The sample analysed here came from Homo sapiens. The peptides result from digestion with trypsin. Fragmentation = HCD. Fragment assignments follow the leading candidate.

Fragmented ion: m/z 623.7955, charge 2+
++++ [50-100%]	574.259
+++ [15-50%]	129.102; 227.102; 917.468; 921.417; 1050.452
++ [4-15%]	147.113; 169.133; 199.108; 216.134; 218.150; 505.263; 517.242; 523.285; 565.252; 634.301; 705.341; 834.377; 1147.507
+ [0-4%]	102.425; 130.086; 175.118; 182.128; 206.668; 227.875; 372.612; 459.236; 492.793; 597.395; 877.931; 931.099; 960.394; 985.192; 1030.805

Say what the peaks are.
y1-H2O: 129.102
y1-NH3: 130.086
y1: 147.113
a2: 169.133
internal PE-CO: 199.108
y2: 218.150
internal PE: 227.102
y5: 505.263
y11-H2O^2+: 565.252
y11^2+: 574.259
y6: 634.301
y7: 705.341
y8: 834.377
y9: 921.417
y10: 1050.452
y11: 1147.507

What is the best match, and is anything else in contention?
{"VPESEAEGTEAK": 0.99}

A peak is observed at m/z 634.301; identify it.
The peak at m/z 634.301 is assigned to y6, which represents the last 6 residues (EGTEAK), charge 1+.

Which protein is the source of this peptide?
EH domain-binding protein 1-like protein 1 (EHBP1L1, Q8N3D4), residues 711 to 722.